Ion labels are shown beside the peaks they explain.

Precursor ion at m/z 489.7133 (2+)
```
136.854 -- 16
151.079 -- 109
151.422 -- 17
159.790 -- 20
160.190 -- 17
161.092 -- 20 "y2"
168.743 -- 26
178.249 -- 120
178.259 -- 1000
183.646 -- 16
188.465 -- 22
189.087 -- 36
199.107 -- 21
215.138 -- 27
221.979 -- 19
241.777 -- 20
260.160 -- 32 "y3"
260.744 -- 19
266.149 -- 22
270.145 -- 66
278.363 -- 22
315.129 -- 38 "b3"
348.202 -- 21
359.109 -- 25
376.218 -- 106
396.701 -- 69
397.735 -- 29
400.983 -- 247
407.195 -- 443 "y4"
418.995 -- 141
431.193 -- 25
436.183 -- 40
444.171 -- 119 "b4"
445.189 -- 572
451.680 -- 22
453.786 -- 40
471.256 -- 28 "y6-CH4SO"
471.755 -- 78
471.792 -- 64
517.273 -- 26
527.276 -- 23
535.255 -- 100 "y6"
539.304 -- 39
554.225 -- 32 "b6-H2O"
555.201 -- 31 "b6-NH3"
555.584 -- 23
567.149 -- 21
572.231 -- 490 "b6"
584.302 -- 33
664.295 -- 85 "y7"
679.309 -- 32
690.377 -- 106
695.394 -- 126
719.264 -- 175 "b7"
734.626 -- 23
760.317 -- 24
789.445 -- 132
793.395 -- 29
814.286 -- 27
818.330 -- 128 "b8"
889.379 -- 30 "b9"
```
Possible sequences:
1. GEQEGAM[Oxidation]VAA | confident
PTMs: oxidation on M7 | Molecular formula: C38H63N11O17S | Monoisotopic mass: 977.4124 Da | Protein: Heterogeneous nuclear ribonucleoprotein D0 (HNRNPD, Q14103) | Position in protein: 24-33 | Observed mass: 977.412 Da

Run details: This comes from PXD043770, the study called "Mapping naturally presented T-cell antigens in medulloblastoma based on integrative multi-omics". Material from Homo sapiens was analysed. The sample: material: brain tumor tissue; clinical group: medulloblastoma; extract: HLA class I immunoprecipitation (W6/32). Digestion protocol: none (no protease). MS2 spectra: CID, acquired on Orbitrap Fusion Lumos.